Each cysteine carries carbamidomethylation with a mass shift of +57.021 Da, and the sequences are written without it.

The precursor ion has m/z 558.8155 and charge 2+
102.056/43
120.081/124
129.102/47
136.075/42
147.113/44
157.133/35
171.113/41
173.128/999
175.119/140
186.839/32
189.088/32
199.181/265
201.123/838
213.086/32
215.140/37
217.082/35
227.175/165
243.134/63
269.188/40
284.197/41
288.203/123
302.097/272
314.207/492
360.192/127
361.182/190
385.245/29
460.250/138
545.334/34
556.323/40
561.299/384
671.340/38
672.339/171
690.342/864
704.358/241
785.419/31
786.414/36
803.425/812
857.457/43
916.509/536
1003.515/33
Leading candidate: SLLLETVGER, 99%
Modifications: none | Molecular formula: C48H85N13O17 | Calculated mass: 1115.6186 Da | Intensity explained: 78% | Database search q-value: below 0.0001 | Source protein: Chromosome replication initiation protein (BSQ49_07905, A0A3S6QV89) | Position in protein: 126-135 | Taxon: Liquorilactobacillus hordei | Neutral mass: 1115.616 Da
Peak labels: imm E at 102.056; a2 at 173.128; y1 at 175.119; LL-CO internal at 199.181; b2 at 201.123; LE-CO internal at 215.140; LL internal at 227.175; LE internal at 243.134; b3 at 314.207; y3 at 361.182; y4 at 460.250; y5 at 561.299; y6 at 690.342; y7-H2O at 785.419; y7 at 803.425; y8 at 916.509

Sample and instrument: Recorded for this sample: organism: Liquorilactobacillus hordei; strain: TMW 1.1822; material: whole culture cells; treatment: none (single culture); time: 10 hour; medium: water kefir medium. Cleaved with trypsin. MS instrument: Q Exactive HF | fragmentation: HCD.